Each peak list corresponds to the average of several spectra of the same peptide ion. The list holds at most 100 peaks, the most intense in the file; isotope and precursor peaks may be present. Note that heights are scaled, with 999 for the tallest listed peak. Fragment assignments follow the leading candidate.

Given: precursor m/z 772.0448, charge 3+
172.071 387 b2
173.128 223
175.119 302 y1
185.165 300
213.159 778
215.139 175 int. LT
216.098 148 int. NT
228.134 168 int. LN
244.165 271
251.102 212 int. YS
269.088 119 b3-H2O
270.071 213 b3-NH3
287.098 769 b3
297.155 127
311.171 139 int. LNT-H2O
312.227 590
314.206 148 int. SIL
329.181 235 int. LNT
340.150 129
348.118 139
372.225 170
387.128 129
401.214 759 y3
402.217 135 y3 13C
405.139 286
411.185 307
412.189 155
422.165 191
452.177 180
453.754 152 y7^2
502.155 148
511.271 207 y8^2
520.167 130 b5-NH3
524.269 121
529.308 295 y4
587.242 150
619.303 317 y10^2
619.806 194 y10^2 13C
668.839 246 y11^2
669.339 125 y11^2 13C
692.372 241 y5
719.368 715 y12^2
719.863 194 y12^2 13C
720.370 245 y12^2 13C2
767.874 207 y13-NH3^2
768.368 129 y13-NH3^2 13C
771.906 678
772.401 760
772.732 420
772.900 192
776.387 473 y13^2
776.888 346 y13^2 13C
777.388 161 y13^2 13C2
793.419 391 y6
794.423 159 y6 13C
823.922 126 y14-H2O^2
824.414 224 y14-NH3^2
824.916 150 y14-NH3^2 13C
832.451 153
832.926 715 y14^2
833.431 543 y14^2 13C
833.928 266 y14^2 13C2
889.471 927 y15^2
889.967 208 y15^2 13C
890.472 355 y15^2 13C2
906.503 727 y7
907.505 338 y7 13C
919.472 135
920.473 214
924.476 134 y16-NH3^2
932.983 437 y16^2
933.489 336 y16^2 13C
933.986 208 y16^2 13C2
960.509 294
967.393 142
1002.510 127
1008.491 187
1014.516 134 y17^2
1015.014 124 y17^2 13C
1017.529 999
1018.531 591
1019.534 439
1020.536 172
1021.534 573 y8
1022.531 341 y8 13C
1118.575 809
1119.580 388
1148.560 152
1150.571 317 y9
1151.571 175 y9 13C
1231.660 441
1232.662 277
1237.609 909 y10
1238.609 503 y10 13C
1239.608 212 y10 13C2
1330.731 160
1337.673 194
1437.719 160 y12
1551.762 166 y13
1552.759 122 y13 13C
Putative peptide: GNDYSILNTVSEN(deam)LTYKPER (very high)
Bond coverage: 17 of 19
Protein match: Argininosuccinate synthase (argG, P0A6E4)
Residues: 367-386
Residues whose order the peaks leave open: G1-N2, P18-E19

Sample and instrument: Material from Escherichia coli was analysed. Fragmentation was done with HCD.